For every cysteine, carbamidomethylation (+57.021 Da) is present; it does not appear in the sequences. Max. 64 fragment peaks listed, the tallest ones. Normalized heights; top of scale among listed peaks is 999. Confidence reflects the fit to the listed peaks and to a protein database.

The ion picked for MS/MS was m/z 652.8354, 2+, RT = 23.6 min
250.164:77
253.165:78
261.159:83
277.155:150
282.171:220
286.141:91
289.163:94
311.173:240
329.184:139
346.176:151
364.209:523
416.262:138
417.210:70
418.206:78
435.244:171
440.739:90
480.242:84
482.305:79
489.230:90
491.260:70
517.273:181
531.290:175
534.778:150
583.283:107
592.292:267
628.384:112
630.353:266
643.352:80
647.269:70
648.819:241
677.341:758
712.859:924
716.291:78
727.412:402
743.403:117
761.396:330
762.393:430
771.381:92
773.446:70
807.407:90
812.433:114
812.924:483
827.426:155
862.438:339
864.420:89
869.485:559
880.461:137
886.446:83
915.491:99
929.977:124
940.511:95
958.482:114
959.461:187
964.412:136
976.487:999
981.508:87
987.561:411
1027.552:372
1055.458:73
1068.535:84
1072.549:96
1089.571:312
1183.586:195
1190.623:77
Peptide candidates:
- NTINTMVDQLR, probability 0.99
PTMs: none
Formula: C53H93N17O19S
Precursor mass error: +0.6 ppm
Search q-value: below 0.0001
Measured neutral mass: 1303.656 Da
Order not fixed by the main ion series: Q9-R11
Annotated peaks:
311.173	b3-H2O
329.184	b3
416.262	y3
480.242	y8-NH3²⁺
531.290	y4
630.353	y5
761.396	y6
862.438	y7
958.482	y8-H2O
959.461	y8-NH3
976.487	y8
1072.549	y9-NH3
1089.571	y9
1190.623	y10

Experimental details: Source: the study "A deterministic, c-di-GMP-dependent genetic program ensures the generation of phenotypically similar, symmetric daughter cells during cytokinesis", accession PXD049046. Sample species: Myxococcus xanthus. Experimental condition: material: cells; treatment: biotin 100 µM and cephalexin 35 µg/ml; time: 4 h; medium: 1% CTT liquid medium; extract: streptavidin enrichment of biotinylated proteins, on-bead tryptic digest. Protein digestion was performed with trypsin. The spectra come from Orbitrap Exploris 480, and fragmentation was by HCD.